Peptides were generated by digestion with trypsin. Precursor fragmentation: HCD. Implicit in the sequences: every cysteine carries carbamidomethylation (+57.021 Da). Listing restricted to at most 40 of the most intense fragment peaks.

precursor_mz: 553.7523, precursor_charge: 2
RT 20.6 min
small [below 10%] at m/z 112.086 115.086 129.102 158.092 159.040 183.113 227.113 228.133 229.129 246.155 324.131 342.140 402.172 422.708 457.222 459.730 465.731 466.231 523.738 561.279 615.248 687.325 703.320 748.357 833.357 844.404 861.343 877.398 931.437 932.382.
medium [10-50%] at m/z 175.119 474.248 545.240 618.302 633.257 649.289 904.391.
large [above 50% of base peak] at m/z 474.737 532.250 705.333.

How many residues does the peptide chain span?
10 residues in total.

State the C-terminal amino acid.
Arginine [R].

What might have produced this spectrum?
[Carbamyl]-DSRSGSPMAR
Confidence in the match: near certain

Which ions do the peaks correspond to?
175.119	y1
246.155	y2
474.248	y4
561.279	y5
618.302	y6
705.333	y7
474.737	y9(2+)
159.040	b1
402.172	b3
633.257	b6
861.343	b8
932.382	b9
158.092	y1-NH3
229.129	y2-NH3
457.222	y4-NH3
687.325	y7-H2O
844.404	y8-NH3
422.708	y8-NH3(2+)
931.437	y9-NH3
465.731	y9-H2O(2+)
615.248	b6-H2O
833.357	a8
904.391	a9
545.240	p-NH3(2+)
112.086	imm R-NH3

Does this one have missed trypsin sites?
1 left uncut: after R3.

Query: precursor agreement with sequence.
m/z calculated: 553.7540. Resulting error: -3.1 ppm.

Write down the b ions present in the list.
b1, b3, b6, b8 and b9.